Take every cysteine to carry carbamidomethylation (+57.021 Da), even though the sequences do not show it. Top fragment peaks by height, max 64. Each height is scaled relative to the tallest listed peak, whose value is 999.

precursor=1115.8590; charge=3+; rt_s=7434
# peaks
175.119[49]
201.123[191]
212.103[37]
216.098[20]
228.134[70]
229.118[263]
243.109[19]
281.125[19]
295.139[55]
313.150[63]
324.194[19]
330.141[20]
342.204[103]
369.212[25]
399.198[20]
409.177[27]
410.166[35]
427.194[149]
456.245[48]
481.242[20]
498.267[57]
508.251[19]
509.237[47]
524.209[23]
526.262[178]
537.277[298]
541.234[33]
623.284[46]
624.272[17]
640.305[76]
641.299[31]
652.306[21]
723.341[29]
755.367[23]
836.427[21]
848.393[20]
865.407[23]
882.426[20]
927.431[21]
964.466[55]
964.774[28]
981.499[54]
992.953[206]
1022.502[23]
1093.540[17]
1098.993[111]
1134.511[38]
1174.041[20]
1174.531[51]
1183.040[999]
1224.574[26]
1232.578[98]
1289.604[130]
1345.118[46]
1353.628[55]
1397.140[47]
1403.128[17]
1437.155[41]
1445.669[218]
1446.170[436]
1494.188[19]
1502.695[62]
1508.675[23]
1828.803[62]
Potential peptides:
1. DLINPSQNVPAPDMGTGEREMAWIADQYAR: near certain, 99%
Mods: none
Molecular formula: C143H221N41O48S2
Theoretical neutral mass: 3344.5554 Da
Error: -0.1 ppm
Bond coverage: 22 of 29
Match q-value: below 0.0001
Protein's organism: Ruegeria pomeroyi
Stretches of unproven order: D1-L2, S6-Q7, P12-D13, G15-T16, G17-E18, Q27-A29
Fragment matches:
- 175.12: y(1)
- 201.12: a(2)
- 212.10: NP internal
- 216.10: SQ internal
- 228.13: IN internal
- 229.12: b(2)
- 243.11: QN internal
- 295.14: PSQ-H2O internal
- 313.15: PSQ internal
- 324.19: b(3)-H2O
- 330.14: SQN internal
- 342.20: b(3)
- 427.19: NPSQ internal
- 456.25: b(4)
- 526.26: PSQNV internal
- 537.28: y(4)
- 652.31: y(5)
- 723.34: y(6)
- 755.37: y(12)(2+)
- 836.43: y(7)
- 848.39: y(14)(2+)
- 865.41: b(8)-NH3
- 882.43: b(8)
- 927.43: y(16)(2+)
- 964.47: b(9)-NH3
- 981.50: b(9)
- 992.95: y(17)(2+)
- 1022.50: y(8)
- 1093.54: y(9)
- 1098.99: y(19)(2+)
- 1134.51: y(20)(2+)
- 1174.04: y(21)-H2O(2+)
- 1174.53: y(21)-NH3(2+)
- 1183.04: y(21)(2+)
- 1224.57: y(10)
- 1232.58: y(22)(2+)
- 1289.60: y(23)(2+)
- 1345.12: y(24)-NH3(2+)
- 1353.63: y(11)
- 1397.14: y(25)(2+)
- 1437.16: y(26)-NH3(2+)
- 1445.67: y(26)(2+)
- 1446.17: y(26)(2+) 13C
- 1494.19: y(27)-NH3(2+)
- 1502.70: y(27)(2+)

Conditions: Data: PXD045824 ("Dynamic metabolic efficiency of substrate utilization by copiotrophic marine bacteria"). Species in the dataset: Alteromonas macleodii and Ruegeria pomeroyi DSS-3. Sample conditions: strain: DSS-3; material: cells; medium: glucose + acetate. enzyme=trypsin. For these measurements the instrument was Orbitrap Fusion.